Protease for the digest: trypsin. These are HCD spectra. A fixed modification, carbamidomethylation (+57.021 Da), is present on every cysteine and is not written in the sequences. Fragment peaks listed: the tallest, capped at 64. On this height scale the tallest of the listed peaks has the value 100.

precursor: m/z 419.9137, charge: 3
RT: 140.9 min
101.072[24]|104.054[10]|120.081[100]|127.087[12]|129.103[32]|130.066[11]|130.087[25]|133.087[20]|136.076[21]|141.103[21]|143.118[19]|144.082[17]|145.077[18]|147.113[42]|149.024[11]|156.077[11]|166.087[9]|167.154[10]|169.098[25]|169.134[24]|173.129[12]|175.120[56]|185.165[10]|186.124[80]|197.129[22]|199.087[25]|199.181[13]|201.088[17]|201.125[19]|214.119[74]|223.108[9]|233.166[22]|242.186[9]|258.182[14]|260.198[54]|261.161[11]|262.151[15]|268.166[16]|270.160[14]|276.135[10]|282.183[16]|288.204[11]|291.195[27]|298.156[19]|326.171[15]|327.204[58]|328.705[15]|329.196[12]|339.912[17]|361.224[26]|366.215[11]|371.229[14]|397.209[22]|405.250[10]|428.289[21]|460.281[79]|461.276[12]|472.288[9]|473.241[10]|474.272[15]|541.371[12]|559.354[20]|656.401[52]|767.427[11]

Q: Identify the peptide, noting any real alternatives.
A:
1. NVIFQPVAELK | 99%

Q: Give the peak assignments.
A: 120.081 -> immonium F; 186.124 -> a2+; 460.281 -> y4+; 214.119 -> b2+; 327.204 -> b3+; 260.198 -> y2+; 656.401 -> y6+; 147.113 -> y1+; 129.103 -> y1-H2O+; 130.087 -> y1-NH3+; 101.072 -> immonium Q; 169.134 -> int. PV-CO; 233.166 -> int. IF-CO; 197.129 -> int. PV; 397.209 -> int. PVAE; 559.354 -> y5+; 201.088 -> int. AE; 268.166 -> int. PVA; 328.705 -> y6++; 474.272 -> b4+; 371.229 -> y3-H2O+; 261.161 -> int. IF; 767.427 -> y7-NH3+; 276.135 -> int. FQ; 242.186 -> y2-H2O+